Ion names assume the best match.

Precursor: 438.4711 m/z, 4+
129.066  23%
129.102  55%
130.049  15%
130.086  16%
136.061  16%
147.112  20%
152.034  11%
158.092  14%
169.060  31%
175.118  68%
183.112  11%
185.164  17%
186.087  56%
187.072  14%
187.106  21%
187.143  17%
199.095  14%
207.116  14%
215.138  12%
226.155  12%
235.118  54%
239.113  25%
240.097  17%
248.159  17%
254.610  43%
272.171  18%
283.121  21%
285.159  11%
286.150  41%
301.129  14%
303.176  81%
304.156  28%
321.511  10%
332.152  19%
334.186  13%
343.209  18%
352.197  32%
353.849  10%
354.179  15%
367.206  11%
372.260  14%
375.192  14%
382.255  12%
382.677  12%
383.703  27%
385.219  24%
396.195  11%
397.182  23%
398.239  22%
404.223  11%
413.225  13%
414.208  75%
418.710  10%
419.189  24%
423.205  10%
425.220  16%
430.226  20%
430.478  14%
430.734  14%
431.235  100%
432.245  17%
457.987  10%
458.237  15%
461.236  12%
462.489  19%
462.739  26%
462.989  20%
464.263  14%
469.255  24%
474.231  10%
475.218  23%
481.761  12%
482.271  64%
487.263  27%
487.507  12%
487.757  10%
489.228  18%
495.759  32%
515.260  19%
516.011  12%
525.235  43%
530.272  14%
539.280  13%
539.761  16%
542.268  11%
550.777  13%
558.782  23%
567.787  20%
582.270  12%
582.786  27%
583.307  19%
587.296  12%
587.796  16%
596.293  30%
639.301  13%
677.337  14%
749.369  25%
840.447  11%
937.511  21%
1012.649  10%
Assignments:
- 158.09: y1-NH3+
- 175.12: y1+
- 187.14: a2+
- 215.14: b2+
- 286.15: y2-NH3+
- 303.18: y2+
- 334.19: b3-H2O+
- 352.20: b3+
- 375.19: b6++
- 413.23: y3-H2O+
- 414.21: y3-NH3+
- 431.24: y3+
- 487.26: a4+
- 495.76: b8++
- 515.26: b4+
- 530.27: b9-H2O++
- 539.28: b9++
- 542.27: y4-H2O+
- 558.78: b10-H2O++
- 567.79: b10++
- 587.30: b11-H2O++
- 587.80: b11-H2O++ iso1
- 596.29: b11++
- 749.37: b6+
Proposed sequence: LTHYPHQLSGGEQQR - 99%
PTMs: none | Chemical formula: C75H115N25O24 | Monoisotopic mass: 1749.8547 Da | Precursor error: +0.4 ppm | Matched intensity: 33% | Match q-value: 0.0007 | Source protein: ABC transporter ATP-binding protein (CCNA_01835, A0A0H3CAF2) | Residues: 142-156 | Neutral mass: 1749.855 Da

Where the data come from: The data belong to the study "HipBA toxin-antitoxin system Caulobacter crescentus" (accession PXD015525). The sample was prepared from Caulobacter vibrioides NA1000. Sample details: strain: NA1000; material: cells; genotype: wild type; time: exponential phase; medium: PYE; extract: SCX fraction, IMAC phosphopeptide enrichment. The protein sample was treated with trypsin for digestion. Setup: Q Exactive, HCD.